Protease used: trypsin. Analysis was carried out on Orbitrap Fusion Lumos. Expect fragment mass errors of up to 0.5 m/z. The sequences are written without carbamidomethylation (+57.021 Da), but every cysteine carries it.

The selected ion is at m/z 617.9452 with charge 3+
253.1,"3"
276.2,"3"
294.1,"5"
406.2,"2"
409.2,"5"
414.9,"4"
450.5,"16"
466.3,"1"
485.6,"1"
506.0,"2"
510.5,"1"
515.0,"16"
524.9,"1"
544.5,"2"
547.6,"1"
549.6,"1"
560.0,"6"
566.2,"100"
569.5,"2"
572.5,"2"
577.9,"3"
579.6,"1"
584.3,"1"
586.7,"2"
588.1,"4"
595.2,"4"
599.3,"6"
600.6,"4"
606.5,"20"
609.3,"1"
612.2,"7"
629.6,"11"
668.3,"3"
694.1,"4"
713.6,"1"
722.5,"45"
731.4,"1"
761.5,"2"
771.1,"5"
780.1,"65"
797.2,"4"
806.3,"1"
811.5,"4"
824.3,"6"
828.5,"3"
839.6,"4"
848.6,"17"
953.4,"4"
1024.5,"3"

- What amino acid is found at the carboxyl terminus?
  Arginine (R)

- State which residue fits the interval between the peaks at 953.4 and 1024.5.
  The step is 71.1; alanine (A) has residue mass 71.0 and matches it.

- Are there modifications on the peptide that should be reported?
  No, none to report.

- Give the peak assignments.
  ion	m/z
y7	828.5
y8^2+	450.5
y9^2+	515.0
y12^2+	629.6
y13^2+	694.1
y14^2+	722.5
y15^2+	780.1
y16^2+	848.6
y16^3+	566.2
b3	294.1
b4	409.2
b5	466.3
b6	595.2
b9	824.3
b10	953.4
b11	1024.5
y7-NH3	811.5
b3-H2O	276.2

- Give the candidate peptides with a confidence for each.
  * GVHDGEGGDEAPSPSRER (prob. 99%)

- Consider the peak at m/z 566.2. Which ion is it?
  m/z: 566.2 | Ion: y16^3+ | Description: the last 16 residues (HDGEGGDEAPSPSRER), charge 3+

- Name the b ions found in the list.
  b3, b4, b5, b6, b9, b10 and b11.

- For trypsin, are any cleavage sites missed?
  Missed after R16; count 1.